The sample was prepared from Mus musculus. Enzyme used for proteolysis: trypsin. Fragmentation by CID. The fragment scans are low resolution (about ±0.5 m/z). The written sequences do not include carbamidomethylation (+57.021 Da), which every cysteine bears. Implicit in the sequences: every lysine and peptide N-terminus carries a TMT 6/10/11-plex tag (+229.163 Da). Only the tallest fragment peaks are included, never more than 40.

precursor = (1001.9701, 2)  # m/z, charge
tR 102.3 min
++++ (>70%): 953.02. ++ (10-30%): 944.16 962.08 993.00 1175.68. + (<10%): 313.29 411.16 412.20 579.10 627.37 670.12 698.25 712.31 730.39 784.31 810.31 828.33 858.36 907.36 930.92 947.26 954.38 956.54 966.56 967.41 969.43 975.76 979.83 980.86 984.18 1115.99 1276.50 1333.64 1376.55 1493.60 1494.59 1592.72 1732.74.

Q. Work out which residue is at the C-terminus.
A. Arginine (R)

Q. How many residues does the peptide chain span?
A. Residues: 15.

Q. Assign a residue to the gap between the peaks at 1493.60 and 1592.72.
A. The gap is 99.12, which matches valine (V), residue mass 99.07.

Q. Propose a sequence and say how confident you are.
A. T(ph)VCGTPGYCAPEILR (confident)

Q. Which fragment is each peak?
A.
| m/z | ion |
|---|---|
| 627.37 | y(5) |
| 1175.68 | y(10) |
| 1333.64 | y(12) |
| 1493.60 | y(13) |
| 1592.72 | y(14) |
| 411.16 | b(1) |
| 828.33 | b(5) |
| 1376.55 | b(10) |
| 412.20 | b(2)-H3PO4 |
| 730.39 | b(5)-H3PO4 |
| 810.31 | b(5)-H2O |
| 907.36 | b(6)-H2O |
| 954.38 | a(7) |
| 953.02 | precursor-H3PO4 2+ |
| 993.00 | precursor-H2O 2+ |
| 1494.59 | y(13) 13C |

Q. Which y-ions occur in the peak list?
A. y5, y10, y12, y13 and y14.